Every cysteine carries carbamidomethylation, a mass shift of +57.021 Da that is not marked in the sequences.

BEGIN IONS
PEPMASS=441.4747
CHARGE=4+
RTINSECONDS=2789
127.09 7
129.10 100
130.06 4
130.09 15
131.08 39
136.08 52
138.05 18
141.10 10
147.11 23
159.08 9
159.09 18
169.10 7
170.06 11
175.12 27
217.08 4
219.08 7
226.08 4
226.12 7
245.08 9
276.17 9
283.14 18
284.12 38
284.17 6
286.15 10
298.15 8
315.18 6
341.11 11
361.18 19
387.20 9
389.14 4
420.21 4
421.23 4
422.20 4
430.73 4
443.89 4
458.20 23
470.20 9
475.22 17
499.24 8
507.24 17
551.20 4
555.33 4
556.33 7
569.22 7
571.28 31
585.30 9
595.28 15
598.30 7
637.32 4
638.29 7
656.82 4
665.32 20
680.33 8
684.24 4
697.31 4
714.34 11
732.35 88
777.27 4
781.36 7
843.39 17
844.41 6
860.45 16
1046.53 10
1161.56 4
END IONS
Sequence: SAFKPADWKPQSGSEK
Reliability: 99%
Calculated mass: 1761.8686 Da | Error: +0.6 ppm | Backbone bonds with an ion: 9 of 15 | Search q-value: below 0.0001 | Observed mass: 1761.870 Da | Stretches of unproven order: S1-A2, F3-K4, P5-A6, P10-Q11, G13-E15
Annotation:
129.10	y1-H2O
130.09	y1-NH3
131.08	a2
147.11	y1
159.08	b2
159.09	imm(W)
284.12	internal PAD
420.21	y4
430.73	y8++
443.89	y12+++
470.20	internal PADW
507.24	y5
585.30	b6-NH3
598.30	internal PADWK
656.82	y12-NH3++
665.32	y12++
714.34	y7-H2O
732.35	y7
860.45	y8
1046.53	y9
1161.56	y10

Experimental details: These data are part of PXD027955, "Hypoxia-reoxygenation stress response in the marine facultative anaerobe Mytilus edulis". Derived from Mytilus edulis. Conditions of this sample: material: digestive gland mitochondria; extract: phosphoprotein enrichment; treatment: normoxic control. The proteins underwent trypsin digestion. MS instrument: Q Exactive.